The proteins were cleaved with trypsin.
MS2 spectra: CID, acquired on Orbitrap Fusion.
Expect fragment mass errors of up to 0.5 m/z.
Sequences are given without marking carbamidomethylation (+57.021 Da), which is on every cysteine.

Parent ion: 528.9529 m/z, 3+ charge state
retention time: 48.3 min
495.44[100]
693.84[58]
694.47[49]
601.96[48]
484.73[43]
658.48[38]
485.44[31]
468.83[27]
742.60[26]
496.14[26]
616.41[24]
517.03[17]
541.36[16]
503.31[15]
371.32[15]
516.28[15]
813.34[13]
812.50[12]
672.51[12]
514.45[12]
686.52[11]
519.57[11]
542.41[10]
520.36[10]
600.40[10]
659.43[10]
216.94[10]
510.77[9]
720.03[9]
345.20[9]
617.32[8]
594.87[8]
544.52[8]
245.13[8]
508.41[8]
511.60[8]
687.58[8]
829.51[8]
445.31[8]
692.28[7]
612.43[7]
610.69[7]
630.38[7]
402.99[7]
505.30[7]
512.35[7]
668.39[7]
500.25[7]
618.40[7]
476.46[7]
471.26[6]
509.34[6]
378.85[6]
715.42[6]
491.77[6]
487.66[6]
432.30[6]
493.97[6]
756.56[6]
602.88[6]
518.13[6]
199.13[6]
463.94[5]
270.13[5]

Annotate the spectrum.
199.13 b2, 270.13 b3, 345.20 y6++, 402.99 y7++, 432.30 y3, 484.73 b10++, 487.66 y9++, 495.44 y14+++, 510.77 b11-H2O++, 544.52 y10++, 600.40 y5-H2O, 601.96 y11++, 658.48 y12++, 668.39 b7, 693.84 y13++, 720.03 b14++, 742.60 y14++

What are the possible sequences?
TPAIDIGIDAADREK
Confidence: near certain, 99%
Next best: none found

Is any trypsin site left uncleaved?
1 in total, after R13.

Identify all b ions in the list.
b2, b3, b7, b10 and b14.

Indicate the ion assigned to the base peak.
m/z 495.44 = y14+++; the last 14 residues (PAIDIGIDAADREK), charge 3+.

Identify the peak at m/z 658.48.
Peak at m/z 658.48, assigned y12++: the last 12 residues (IDIGIDAADREK), charge 2+.